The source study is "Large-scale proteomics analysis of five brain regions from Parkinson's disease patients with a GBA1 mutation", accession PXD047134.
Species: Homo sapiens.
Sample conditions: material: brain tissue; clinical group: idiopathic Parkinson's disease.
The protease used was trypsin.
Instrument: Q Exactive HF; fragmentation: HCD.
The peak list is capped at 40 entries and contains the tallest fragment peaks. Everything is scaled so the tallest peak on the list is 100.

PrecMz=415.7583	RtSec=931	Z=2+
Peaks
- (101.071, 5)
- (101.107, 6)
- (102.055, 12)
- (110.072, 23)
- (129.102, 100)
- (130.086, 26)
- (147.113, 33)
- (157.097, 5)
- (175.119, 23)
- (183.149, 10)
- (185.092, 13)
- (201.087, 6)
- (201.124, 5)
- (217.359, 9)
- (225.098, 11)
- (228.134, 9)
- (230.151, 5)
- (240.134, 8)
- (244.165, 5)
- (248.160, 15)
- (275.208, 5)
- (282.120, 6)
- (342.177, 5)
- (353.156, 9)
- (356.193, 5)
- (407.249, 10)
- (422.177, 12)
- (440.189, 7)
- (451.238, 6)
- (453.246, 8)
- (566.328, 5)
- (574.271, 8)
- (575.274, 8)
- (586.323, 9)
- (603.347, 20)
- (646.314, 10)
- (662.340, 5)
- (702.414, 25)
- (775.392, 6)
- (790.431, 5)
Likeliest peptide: KVQNITK
Posterior probability: 99%
Other candidates: none close
PTMs: none; Elemental formula: C36H67N11O11; Theoretical neutral mass: 829.5022 Da; Explained intensity: 55%; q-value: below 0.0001; Protein match: Excitatory amino acid transporter 1 (SLC1A3, P43003); Measured neutral mass: 829.502 Da; Order not shown by the fragments: Q3-I5
Peaks accounted for:
y1-H2O: 129.102
y1: 147.113
y1-NH3: 130.086
y6: 702.414
y5: 603.347
y2: 248.160
parent-NH3^2: 407.249
y5-NH3: 586.323
b4-NH3: 453.246
a1: 101.107
b5-NH3: 566.328
immonium Q: 101.071
internal-QNI: 356.193
internal-VQN: 342.177
y2-H2O: 230.151
Further peaks fit a co-eluting peptide: HSGASAEVQKEEEKK/4 at m/z 414.96, with b2 225.098, y2 275.208, b3 282.120, b4 353.156, b5 440.189, y5 662.340, y6 790.431